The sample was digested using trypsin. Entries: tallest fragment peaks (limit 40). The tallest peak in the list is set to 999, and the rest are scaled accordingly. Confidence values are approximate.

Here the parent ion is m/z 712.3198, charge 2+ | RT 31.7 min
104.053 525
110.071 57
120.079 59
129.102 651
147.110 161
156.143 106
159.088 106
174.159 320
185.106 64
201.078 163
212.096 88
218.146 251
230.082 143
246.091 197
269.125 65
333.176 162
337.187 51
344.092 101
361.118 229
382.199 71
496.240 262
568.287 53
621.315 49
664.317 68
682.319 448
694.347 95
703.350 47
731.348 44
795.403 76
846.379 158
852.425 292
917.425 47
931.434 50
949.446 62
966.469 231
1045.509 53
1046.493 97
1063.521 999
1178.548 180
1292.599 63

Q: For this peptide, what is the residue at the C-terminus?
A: Lysine, written K.

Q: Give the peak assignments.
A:
- y1, 147.110
- y3, 333.176
- y4, 496.240
- y5, 682.319
- y6, 795.403
- y7, 852.425
- y8, 966.469
- y9, 1063.521
- y10, 1178.548
- y11, 1292.599
- b2, 246.091
- b3, 361.118
- y1-H2O, 129.102
- y8-NH3, 949.446
- y9-H2O, 1045.509
- y9-NH3, 1046.493
- b3-NH3, 344.092
- internal PNG, 269.125
- internal PNGLW, 568.287
- internal PNGLWY, 731.348
- M immonium, 104.053

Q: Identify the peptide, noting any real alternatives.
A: MNDPNGLWYDAK
Confidence in the match: confident
Runners-up: none in contention

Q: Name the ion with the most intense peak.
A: For m/z 1063.521, the assignment is y9: the last 9 residues (PNGLWYDAK), charge 1+.